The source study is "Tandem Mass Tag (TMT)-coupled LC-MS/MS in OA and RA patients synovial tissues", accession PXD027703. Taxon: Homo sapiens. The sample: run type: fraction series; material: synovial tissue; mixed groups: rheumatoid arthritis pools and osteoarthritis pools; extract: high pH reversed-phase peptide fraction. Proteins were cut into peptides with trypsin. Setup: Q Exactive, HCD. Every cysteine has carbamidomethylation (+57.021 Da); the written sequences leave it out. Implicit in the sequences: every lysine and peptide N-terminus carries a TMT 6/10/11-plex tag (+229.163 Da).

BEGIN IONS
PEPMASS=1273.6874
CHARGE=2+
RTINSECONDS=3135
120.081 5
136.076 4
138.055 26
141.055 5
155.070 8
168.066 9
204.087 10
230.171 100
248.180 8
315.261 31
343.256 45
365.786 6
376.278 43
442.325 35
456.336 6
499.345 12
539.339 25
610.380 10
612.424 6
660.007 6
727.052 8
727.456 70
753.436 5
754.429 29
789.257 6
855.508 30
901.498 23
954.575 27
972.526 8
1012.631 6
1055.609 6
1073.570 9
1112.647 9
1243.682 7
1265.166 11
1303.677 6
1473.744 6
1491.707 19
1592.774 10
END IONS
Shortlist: {"IVGLDQVTGMTETAFGSAYK": "99%"}
Mods: only the fixed ones; Formula: C108[13C]8H186N24[15N]2O35S; Error: +3.9 ppm; Explained intensity: 84%; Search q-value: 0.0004; From protein: Myosin-10 (MYH10, P35580); Species: Homo sapiens; Neutral mass: 2545.360 Da; Stretches of unproven order: T11-E12, G16-S17
Identified fragments: {"whole tag": 230.171, "b5": 727.456, "b1": 343.256, "y1": 376.278, "b2": 442.325, "a1": 315.261, "b6": 855.508, "y5": 754.429, "b7": 954.575, "y2": 539.339, "y6": 901.498, "y12": 1491.707, "b3": 499.345, "prec-NH3(2+)": 1265.166, "y3": 610.380, "y13": 1592.774, "b9": 1112.647, "y8": 1073.570, "y7": 972.526, "b10": 1243.682, "y10": 1303.677, "y12-H2O": 1473.744, "b4": 612.424, "b8": 1055.609, "imm F": 120.081, "imm Y": 136.076}